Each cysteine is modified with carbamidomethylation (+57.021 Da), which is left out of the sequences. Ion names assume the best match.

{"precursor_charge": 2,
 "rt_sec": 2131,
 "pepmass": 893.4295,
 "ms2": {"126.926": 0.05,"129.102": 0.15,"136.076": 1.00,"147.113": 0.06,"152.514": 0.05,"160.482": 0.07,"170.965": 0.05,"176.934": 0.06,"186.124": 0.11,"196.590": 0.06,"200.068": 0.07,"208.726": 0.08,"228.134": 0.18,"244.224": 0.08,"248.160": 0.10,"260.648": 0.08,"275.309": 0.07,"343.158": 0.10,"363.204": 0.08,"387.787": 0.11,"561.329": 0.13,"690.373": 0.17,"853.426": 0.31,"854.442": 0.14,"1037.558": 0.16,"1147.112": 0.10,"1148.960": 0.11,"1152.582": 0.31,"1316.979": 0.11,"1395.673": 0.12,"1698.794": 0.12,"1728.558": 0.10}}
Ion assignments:
y1-H2O	129.102
imm Y	136.076
y1	147.113
b3	228.134
y2	248.160
y5	561.329
y6	690.373
y7	853.426
y7 13C	854.442
y9	1037.558
y10	1152.582
y12	1395.673
ID: GGLYNEDALYEALETK - 0.99
Formula: C79H120N18O29 | Precursor error: -1.4 ppm | Explained intensity: 63% | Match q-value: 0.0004 | Measured neutral mass: 1784.844 Da | Order not shown by the fragments: G1-L3, N5-E6, A8-L9, A12-E14

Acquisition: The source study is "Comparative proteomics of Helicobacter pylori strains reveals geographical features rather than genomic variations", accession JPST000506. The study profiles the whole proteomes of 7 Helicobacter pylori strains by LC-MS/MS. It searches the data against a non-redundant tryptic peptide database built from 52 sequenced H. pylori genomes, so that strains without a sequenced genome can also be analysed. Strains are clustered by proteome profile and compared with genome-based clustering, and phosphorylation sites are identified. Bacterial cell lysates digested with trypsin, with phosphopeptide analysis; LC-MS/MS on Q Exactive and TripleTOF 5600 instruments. Protease for the digest: trypsin.